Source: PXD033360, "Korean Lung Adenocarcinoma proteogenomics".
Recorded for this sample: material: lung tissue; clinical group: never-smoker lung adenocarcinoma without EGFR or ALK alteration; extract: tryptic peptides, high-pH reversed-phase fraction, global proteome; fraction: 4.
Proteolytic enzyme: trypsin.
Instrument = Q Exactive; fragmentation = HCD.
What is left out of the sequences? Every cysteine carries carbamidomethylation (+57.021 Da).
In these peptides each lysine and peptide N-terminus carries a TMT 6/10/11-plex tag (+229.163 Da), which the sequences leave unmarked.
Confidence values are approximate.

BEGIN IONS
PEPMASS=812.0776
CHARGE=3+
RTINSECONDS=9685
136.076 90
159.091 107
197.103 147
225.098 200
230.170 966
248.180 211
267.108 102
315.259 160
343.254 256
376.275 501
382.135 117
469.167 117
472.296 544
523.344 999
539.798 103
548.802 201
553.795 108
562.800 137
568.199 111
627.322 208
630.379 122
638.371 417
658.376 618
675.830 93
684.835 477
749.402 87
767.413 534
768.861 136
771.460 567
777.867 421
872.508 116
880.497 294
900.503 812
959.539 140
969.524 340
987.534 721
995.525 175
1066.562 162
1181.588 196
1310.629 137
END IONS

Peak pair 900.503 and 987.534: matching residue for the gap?
Between the peaks lies a gap of 87.031, matching serine (S), for which the residue mass is 87.032.

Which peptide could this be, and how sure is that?
IEWLESHQ[Deamidated]DADIEDFK (99%)

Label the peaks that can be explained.
mz,ion
159.09,immonium W
197.10,internal-SH-28
225.10,internal-SH
230.17,tag ion
267.11,internal-HQ[Deamidated]
315.26,a1
343.25,b1
376.28,y1
382.14,internal-HQ[Deamidated]D
469.17,internal-SHQ[Deamidated]D
472.30,b2
523.34,y2
553.80,b7-18^2
562.80,b7^2
627.32,b8^2
630.38,a3
638.37,y3
658.38,b3
675.83,b9-18^2
684.84,b9^2
749.40,y4-18
767.41,y4
768.86,b11-18^2
771.46,b4
777.87,b11^2
872.51,a5
880.50,y5
900.50,b5
959.54,a6
969.52,b6-18
987.53,b6
995.53,y6
1066.56,y7
1181.59,y8
1310.63,y9

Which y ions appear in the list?
y1, y2, y3, y4, y5, y6, y7, y8 and y9.

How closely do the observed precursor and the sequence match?
Against the calculated m/z of 812.0775, the error is +0.2 ppm.

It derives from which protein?
Endoplasmic reticulum chaperone BiP (HSPA5, P11021), residues 602 to 617.

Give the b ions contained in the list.
b1, b2, b3, b4, b5, b6, b7, b8, b9 and b11.